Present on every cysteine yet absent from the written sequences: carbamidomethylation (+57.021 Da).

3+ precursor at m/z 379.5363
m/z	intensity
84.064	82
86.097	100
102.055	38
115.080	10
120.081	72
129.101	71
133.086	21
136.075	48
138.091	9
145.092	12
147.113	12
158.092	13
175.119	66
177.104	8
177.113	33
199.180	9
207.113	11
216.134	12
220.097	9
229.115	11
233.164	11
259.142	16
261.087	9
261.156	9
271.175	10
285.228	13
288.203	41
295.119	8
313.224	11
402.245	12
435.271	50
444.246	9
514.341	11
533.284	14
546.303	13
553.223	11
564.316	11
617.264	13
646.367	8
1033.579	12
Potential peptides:
1. SKIDEEFLR (0.99)
Modifications: none
Observed mass: 1135.587 Da
Order taken from the database: S1-K2, I3-D4
Assigned peaks: y1 175.119; y2 288.203; y3 435.271; y4 564.316; b2 216.134; b4 444.246; y1-NH3 158.092; y2-NH3 271.175; y4-H2O 546.303; imm L/I 86.097; imm E 102.055; imm F 120.081

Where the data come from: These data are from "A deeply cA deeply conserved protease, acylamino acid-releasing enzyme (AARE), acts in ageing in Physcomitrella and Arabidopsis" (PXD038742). The digesting enzyme was trypsin. Instrument: Q Exactive.